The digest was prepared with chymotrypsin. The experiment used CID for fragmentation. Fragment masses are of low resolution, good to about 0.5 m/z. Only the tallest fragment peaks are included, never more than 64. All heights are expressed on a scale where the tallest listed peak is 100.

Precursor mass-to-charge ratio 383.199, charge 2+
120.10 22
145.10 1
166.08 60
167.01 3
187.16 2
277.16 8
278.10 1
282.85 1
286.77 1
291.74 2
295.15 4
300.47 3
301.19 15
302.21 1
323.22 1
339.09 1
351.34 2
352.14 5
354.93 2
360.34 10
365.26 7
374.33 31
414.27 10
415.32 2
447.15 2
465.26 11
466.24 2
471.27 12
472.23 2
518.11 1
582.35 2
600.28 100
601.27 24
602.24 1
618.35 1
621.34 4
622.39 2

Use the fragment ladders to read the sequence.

Precursor neutral mass is 764.383 Da (m/z 383.199, charge state 2+).

The y ions, taken from the C-terminus, build up from water plus a proton (19.018):
y1 166.08: +147.06 = F
y2 295.15: +129.07 = E
y3 352.14: +56.99 = G
y4 465.26: +113.12 = L/I
y5 621.34: +156.08 = R
Remainder from the last y ion to MH+: 144.05 = perhaps G + S (order unknown)

b ladder, read from the N-terminal end, beginning with a proton (1.007):
b? 301.19: +300.18 = perhaps H + Y, or N + W (order unknown)
b? 414.27: +113.08 = L/I
b? 471.27: +57.00 = G
b? 600.28: +129.01 = E
Final b -> MH+ less water: 147.10 = F

So far the sequence reads (144.05 Da)RLGEF, with masses in place of the unread parts. Read L as L or I.

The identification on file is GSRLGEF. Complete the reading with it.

144.05 = GS (calculated 144.053)
Whole peptide: calculated 764.382 Da, measured 764.383.

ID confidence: confident, 99%
Fragment ions:
ion	m/z
b6	600.28
y1	166.08
precursor-H2O++	374.33
b6 isotope	601.27
Imm-F	120.10
b3	301.19
b5	471.27
y4	465.26
b4	414.27
y2-H2O	277.16
y3	352.14
y5	621.34
y2	295.15
b4 isotope	415.32
y4 isotope	466.24
b5 isotope	472.23
y5 isotope	622.39